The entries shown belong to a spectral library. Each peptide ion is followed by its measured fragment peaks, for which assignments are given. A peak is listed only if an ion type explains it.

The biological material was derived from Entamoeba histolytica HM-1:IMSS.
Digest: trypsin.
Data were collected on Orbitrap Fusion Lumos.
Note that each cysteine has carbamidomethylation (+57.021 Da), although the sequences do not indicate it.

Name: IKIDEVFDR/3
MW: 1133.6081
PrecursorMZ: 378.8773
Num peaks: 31
120.08 438 imm F
158.09 59 y1-17
175.12 553 y1
201.12 30 int ID-28
219.11 58 y3(2+)
229.12 66 int ID
235.11 33 int FD-28
242.19 84 b2
245.08 39 int DE
263.10 43 int FD
273.12 92 y2-17
290.15 256 y2
300.17 18 b5(2+)
337.26 16 b3-18
357.21 38 int KID
358.16 74 int IDE
420.19 58 y3-17
437.21 999 y3
470.30 44 b4
486.26 109 int KIDE
511.27 46 y8(2+)
536.28 102 y4
581.33 19 b5-18
599.34 108 b5
647.31 51 y5-18
665.33 40 y5
698.41 18 b6
762.34 17 y6-18
780.35 102 y6
875.43 18 y7-18
893.44 46 y7
Match confidence: 99%

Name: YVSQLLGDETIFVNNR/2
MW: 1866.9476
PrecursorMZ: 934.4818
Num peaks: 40
175.12 166 y1
187.11 33 int VS
197.13 34 int TI-18
199.18 41 int LL-28
214.16 31 int QL-28
215.14 37 int TI
216.10 331 int SQ
227.18 36 int LL
235.14 297 a2
242.15 48 int QL
263.14 201 b2
286.14 51 int LGD
289.16 30 y2
297.16 34 int VSQ-18
311.17 46 int SQL-18
315.17 63 int VSQ
329.18 217 int SQL
350.17 46 b3
403.21 169 y3
428.25 44 int VSQL
442.27 41 int SQLL
460.22 64 b4-18
478.23 66 b4
502.27 104 y4
563.32 74 a5
591.32 93 b5
632.32 52 y5-17
649.34 243 y5
762.43 89 y6
863.47 136 y7
992.52 204 y8
1107.54 174 y9
1146.55 36 y10-18
1147.53 54 y10-17
1164.56 999 y10
1260.63 31 y11-17
1277.65 675 y11
1390.73 276 y12
1518.79 30 y13
1605.82 136 y14
Match confidence: 99%

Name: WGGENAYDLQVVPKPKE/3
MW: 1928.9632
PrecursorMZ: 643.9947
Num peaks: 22
159.09 636 imm W
242.15 124 y4-18(2+)
258.14 91 y2-18
299.68 99 y5(2+)
373.21 740 y3
451.30 66 int PKPK
501.31 130 y4
527.19 93 b5-17
598.23 275 b6-17
598.36 999 y5
615.25 97 b6
697.42 373 y6
796.49 281 y7
872.44 104 y16(2+)
876.32 265 b8-17
893.34 280 b8
907.53 112 y8-17
924.55 105 y8
1006.43 66 b9
1134.49 64 b10
1152.66 135 y10
1315.74 70 y11
Match confidence: 99%

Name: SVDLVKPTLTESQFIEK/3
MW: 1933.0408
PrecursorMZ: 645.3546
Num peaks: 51
159.11 999 a2
171.11 23 int PT-28
185.16 29 int LV-28
187.11 211 b2
187.14 14 int TL-28
199.11 16 int PT
201.12 97 int DL-28
203.10 22 int TE-28
213.09 20 int TE-18
213.16 12 int LV
215.14 17 int TL
216.10 28 int SQ
226.16 15 int KP
228.17 78 int VK
229.12 192 int DL
231.10 22 int TE
243.13 20 int IE
258.15 52 y2-18
276.16 68 y2
284.12 14 b3-18
302.13 137 b3
328.19 55 int VDL
363.17 26 int SQF
387.22 22 a4
389.24 37 y3
397.21 12 b4-18
413.24 13 int PTLT
415.22 48 b4
440.29 21 int KPTL
446.19 13 int TESQ
492.21 18 int ESQF
496.28 17 b5-18
514.29 24 b5
536.31 57 y4
664.37 25 y5
701.88 18 y12-18(2+)
702.38 22 y12-17(2+)
710.89 91 y12(2+)
751.40 127 y6
822.47 12 b8-18
840.48 21 b8
865.47 23 y15-18(2+)
874.48 90 y15(2+)
880.44 88 y7
953.57 21 b9
981.49 115 y8
1094.58 30 y9
1195.62 24 y10
1274.66 55 y11-18
1292.67 335 y11
1420.77 31 y12
Match confidence: 99%

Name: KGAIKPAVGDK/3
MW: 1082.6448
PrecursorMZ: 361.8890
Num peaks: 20
129.10 999 y1-18
130.09 154 y1-17
147.11 230 y1
169.10 145 b2-17
240.13 162 b3-17
257.16 55 b3
262.14 79 y2
293.66 184 y6(2+)
319.16 166 y3
342.25 102 a4
353.22 57 b4-17
356.21 92 prec-17(3+)
370.24 77 b4
418.23 162 y4
460.76 44 b10-17(2+)
478.28 103 y10(2+)
489.27 186 y5
498.34 76 b5
586.32 348 y6
714.41 52 y7
Match confidence: 99%